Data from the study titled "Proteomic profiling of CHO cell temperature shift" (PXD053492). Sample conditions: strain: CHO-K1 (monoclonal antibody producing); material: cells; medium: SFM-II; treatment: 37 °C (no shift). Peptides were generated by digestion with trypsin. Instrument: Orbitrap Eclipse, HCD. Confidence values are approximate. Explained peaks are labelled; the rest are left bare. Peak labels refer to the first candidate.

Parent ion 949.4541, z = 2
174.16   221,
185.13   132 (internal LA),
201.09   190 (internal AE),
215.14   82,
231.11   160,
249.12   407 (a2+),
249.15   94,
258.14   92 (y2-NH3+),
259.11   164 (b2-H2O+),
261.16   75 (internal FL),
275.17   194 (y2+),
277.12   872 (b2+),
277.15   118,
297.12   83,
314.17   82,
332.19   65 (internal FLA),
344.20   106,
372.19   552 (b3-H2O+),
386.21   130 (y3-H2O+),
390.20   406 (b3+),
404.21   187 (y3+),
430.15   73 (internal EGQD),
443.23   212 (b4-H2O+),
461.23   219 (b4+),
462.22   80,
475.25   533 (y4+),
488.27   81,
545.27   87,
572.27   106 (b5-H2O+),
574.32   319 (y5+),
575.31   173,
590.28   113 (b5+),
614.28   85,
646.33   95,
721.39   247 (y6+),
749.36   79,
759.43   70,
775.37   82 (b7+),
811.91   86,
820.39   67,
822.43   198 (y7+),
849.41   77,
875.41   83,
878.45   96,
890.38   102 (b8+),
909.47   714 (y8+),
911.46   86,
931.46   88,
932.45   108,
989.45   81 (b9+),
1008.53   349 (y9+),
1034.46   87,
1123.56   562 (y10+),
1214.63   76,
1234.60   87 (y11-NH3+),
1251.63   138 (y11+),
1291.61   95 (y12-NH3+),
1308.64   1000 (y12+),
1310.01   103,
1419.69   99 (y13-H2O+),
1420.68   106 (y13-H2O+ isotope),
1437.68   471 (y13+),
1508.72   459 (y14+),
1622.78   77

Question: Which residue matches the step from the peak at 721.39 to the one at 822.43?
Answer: The residue matching the gap of 101.04 is threonine (T), residue mass 101.05.

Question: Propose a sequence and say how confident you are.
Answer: EFLAEGQDVSTFVAEQK
ID confidence: fairly high